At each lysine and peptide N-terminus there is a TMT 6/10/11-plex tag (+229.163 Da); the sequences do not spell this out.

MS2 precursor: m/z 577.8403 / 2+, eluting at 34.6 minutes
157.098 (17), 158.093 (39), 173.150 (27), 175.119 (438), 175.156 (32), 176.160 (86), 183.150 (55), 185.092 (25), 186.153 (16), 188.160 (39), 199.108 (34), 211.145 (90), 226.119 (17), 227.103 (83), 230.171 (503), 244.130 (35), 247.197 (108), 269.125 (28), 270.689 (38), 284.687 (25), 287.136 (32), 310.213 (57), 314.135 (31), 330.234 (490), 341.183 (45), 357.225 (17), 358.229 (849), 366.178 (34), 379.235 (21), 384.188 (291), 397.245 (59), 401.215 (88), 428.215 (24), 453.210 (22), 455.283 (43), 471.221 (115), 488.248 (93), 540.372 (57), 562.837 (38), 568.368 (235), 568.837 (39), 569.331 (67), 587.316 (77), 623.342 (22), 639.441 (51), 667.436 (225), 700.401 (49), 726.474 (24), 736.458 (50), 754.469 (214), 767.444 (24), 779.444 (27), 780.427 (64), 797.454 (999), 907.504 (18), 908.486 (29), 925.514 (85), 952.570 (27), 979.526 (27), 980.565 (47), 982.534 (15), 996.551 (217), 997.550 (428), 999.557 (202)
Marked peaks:
* 175.119 = y1 +R
* 401.215 = y3 +PE
* 488.248 = y4 +S
* 587.316 = y5 +V
* 700.401 = y6 +L
* 797.454 = y7 +P
* 358.229 = b1 +Q
* 455.283 = b2 +P
* 568.368 = b3 +L
* 667.436 = b4 +V
* 754.469 = b5 +S
* 980.565 = b7 +PE
* 158.093 = y1-NH3
* 287.136 = y2-NH3
* 384.188 = y3-NH3
* 471.221 = y4-NH3
* 779.444 = y7-H2O
* 780.427 = y7-NH3
* 736.458 = b5-H2O
* 330.234 = a1
* 540.372 = a3
* 639.441 = a4
* 726.474 = a5
* 952.570 = a7
* 568.837 = prec-H2O²⁺
* 569.331 = prec-NH3²⁺
* 157.098 = internal SP-CO
* 183.150 = internal PL-CO
* 185.092 = internal SP
* 199.108 = internal PE-CO
* 211.145 = internal PL
* 227.103 = internal PE
* 310.213 = internal PLV
* 314.135 = internal SPE
* 397.245 = internal PLVS
* 623.342 = internal PLVSPE
* 230.171 = intact tag
Peptide call: QPLVSPER (firm)
PTMs: only the fixed ones
Elemental formula: C48[13C]4H88N13[15N]O15
Monoisotopic mass: 1153.6658 Da
Error: +0.2 ppm
Matched intensity: 77%
Bonds covered: 6 of 7
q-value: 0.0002
Protein match: Delta-1-pyrroline-5-carboxylate synthase (P5CS, Q9VNW6)
Protein's organism: Drosophila melanogaster
Measured neutral mass: 1153.666 Da
Order taken from the database: P6-E7

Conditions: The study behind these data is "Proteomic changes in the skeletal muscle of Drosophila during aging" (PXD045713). Derived from Drosophila melanogaster. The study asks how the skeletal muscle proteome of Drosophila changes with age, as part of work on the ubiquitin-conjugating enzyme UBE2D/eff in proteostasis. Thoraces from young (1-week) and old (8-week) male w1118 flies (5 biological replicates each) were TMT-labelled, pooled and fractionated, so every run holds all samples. Sample details: run type: fraction series; strain: w1118; material: thorax (skeletal muscle), male; mixed conditions: age 1 week and 8 weeks; fraction: 15. Digestion: trypsin. Instrument: Orbitrap Fusion (fragmentation by HCD).